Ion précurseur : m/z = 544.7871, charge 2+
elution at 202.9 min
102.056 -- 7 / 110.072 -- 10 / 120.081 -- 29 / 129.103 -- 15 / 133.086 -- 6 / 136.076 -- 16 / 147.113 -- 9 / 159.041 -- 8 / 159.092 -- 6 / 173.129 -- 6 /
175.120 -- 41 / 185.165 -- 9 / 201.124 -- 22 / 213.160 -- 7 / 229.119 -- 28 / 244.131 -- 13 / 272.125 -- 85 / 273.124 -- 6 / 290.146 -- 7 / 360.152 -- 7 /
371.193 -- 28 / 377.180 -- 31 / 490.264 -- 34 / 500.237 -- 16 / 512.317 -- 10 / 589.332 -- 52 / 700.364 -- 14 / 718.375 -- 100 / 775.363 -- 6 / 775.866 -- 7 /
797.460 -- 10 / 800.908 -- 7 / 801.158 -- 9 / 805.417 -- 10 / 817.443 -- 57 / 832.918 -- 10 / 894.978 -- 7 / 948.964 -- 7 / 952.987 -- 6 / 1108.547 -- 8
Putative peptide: [Carbamyl]-DIVEVLSDR [99%]
Modified residues: carbamylation on the N-terminus
Chemical formula: C45H77N13O18
Calculated mass: 1087.5510 Da
Error: +8.0 ppm
Matched intensity: 75%
Backbone bonds with an ion: 8 of 8
Protein: UDP-glucuronosyltransferase 1A6 (UGT1A6, P19224)
Position in protein: 44-52
Order not fixed by the main ion series: none
Identified fragments: 102.056 -> E immonium, 159.041 -> b1, 173.129 -> int(LS-CO), 175.120 -> y1, 185.165 -> int(IV-CO), 201.124 -> int(LS), 213.160 -> int(IV), 229.119 -> int(VE), 244.131 -> a2, 272.125 -> b2, 273.124 -> y2-NH3, 290.146 -> y2, 360.152 -> y3-NH3, 371.193 -> b3, 377.180 -> y3, 490.264 -> y4, 500.237 -> b4, 589.332 -> y5, 700.364 -> y6-H2O, 718.375 -> y6, 817.443 -> y7

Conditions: Origin (species): Homo sapiens. Sample details: material: cell line; strain: IGROV1. Peptides were generated by digestion with trypsin. Note that fragmentation was by HCD.